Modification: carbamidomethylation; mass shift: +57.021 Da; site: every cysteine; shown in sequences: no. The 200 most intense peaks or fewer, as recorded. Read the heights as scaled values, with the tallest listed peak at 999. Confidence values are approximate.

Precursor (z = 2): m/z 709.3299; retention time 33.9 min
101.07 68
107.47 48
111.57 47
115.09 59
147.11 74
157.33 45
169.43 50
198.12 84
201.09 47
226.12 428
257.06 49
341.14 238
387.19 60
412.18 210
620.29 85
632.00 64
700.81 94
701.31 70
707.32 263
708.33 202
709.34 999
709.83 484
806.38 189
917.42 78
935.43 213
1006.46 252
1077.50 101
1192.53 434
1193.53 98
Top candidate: PQDAAEVSSEQEK
How sure: high
Calculated monoisotopic mass: 1416.6369 Da
Precursor mass error: +5.9 ppm
Cleavages seen: 8 of 12
Protein match: AT-rich interactive domain-containing protein 5B (ARID5B, Q14865)
Protein positions: 461-473
Precursor neutral mass: 1416.645 Da
Stretches of unproven order: P1-Q2, S9-E12
Ions assigned: 101.07 -> immonium Q, 147.11 -> y1, 198.12 -> a2, 201.09 -> int(AE), 226.12 -> b2, 341.14 -> b3, 387.19 -> y3-NH3, 412.18 -> b4, 620.29 -> y5, 700.81 -> parent-NH3 2+, 701.31 -> parent-NH3 2+ isotope, 707.32 -> y6, 708.33 -> y6 isotope, 806.38 -> y7, 917.42 -> y8-H2O, 935.43 -> y8, 1006.46 -> y9, 1077.50 -> y10, 1192.53 -> y11, 1193.53 -> y11 isotope

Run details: Species: Homo sapiens. Sample details: material: colorectal tissue, microdissected cells (FFPE); clinical group: adenoma. Peptides were generated by digestion with trypsin. The spectra were recorded with HCD fragmentation.